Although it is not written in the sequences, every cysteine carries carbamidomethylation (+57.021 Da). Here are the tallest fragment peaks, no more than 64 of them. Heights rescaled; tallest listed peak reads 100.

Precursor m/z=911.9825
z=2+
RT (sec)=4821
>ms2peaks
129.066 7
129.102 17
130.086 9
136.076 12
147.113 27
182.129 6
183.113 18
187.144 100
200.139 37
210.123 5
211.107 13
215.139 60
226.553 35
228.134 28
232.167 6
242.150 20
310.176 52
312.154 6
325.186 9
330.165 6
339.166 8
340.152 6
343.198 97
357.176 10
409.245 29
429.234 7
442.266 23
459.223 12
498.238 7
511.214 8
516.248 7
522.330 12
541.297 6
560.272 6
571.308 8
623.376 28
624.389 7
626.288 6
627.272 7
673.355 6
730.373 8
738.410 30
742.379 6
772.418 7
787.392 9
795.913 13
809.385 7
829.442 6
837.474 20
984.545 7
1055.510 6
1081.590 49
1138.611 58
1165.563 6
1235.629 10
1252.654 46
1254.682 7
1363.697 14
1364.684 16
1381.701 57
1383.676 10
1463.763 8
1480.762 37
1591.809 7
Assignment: TLQVENGPFVDTIVYK, probability 0.99
Modified residues: none | Elemental formula: C84H131N19O26 | Monoisotopic mass: 1821.9513 Da | Precursor error: -0.4 ppm | Intensity explained: 83% | Cleavages seen: 14 of 15 | From protein: ABC-type dipeptide transport system, periplasmic component (Ferpe_1462, H9UDD8) | Specificity: one end was not made by the enzyme | Residues the ladder does not order: T1-L2
Identified fragments: 129.10 (y1-18); 130.09 (y1-17); 136.08 (immonium Y); 147.11 (y1); 187.14 (a2); 200.14 (int QV-28); 215.14 (b2); 228.13 (int QV); 242.15 (int LQ); 310.18 (y2); 312.15 (int DTI-18); 325.19 (b3-18); 330.17 (int DTI); 339.17 (int QVE-18); 343.20 (b3); 357.18 (int QVE); 409.25 (y3); 429.23 (int VDTI); 442.27 (b4); 459.22 (int PFVD); 522.33 (y4); 541.30 (y9^2); 560.27 (int PFVDT); 571.31 (b5); 623.38 (y5); 673.36 (int PFVDTI); 738.41 (y6); 742.38 (b7); 795.91 (y14-18^2); 837.47 (y7); 984.55 (y8); 1081.59 (y9); 1138.61 (y10); 1235.63 (y11-17); 1252.65 (y11); 1363.70 (y12-18); 1364.68 (y12-17); 1381.70 (y12); 1480.76 (y13); 1591.81 (y14-17)

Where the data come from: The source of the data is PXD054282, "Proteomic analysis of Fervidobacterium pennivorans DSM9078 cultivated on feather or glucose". The sample was obtained from Fervidobacterium pennivorans DSM 9078. Conditions of this sample: strain: DSM 9078; genome: CP003260. Proteolysis: trypsin. MS instrument: Orbitrap Exploris 480.